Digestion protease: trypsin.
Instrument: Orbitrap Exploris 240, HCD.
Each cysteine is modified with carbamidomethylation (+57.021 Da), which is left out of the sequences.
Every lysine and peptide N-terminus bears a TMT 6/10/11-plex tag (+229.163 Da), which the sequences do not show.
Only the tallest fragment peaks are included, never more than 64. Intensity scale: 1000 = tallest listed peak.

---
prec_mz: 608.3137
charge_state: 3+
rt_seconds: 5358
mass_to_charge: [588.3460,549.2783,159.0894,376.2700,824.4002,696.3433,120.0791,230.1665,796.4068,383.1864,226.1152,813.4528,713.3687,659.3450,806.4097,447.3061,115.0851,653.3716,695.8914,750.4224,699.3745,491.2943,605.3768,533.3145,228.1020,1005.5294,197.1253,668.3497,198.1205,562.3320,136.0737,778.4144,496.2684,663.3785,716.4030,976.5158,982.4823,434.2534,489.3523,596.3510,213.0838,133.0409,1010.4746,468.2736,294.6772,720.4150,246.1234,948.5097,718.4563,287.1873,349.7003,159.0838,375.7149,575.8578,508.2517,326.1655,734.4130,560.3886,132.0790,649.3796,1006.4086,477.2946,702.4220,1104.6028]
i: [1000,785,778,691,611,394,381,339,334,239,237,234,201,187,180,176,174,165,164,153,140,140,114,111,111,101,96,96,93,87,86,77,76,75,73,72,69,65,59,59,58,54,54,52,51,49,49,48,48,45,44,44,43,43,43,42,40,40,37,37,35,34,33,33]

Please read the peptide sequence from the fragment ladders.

The precursor's neutral mass is 1821.919 Da, given m/z 608.3137 and charge 3+.

Take water plus a proton (19.018) as the start and read the y series from the C-terminus:
y1 376.2700: +357.2522 = K(+229.16)
y2 491.2943: +115.0243 = D
y3 588.3460: +97.0517 = P
y4 716.4030: +128.0570 = Q
y5 813.4528: +97.0498 = P
Remainder from the last y ion to MH+: 1009.47 = an open gap

Here is the b series, read from the N-terminus and starting from a proton (1.007):
b1 287.1873: +286.1800 = G with the terminal +229.16
b2 434.2534: +147.0661 = F
b3 549.2783: +115.0249 = D
b4 696.3433: +147.0650 = F
b5 824.4002: +128.0569 = Q
b6 1010.4746: +186.0744 = W

The assignment is GFDFQWPQPDK, and calculation gives its mass as 1821.946 Da.

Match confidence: 0.99
Peak assignments:
- imm F, 120.08
- imm W, 159.09
- int. PQ-CO, 198.12
- int. PD, 213.08
- int. PQ, 226.12
- tag ion, 230.17
- b1, 287.19
- y3++, 294.68
- y4-H2O++, 349.70
- y1, 376.27
- b2, 434.25
- y2, 491.29
- b3, 549.28
- y3, 588.35
- a4, 668.35
- b4, 696.34
- y4-NH3, 699.37
- y4, 716.40
- a5, 796.41
- y5, 813.45
- b5, 824.40
- a6, 982.48
- b6, 1010.47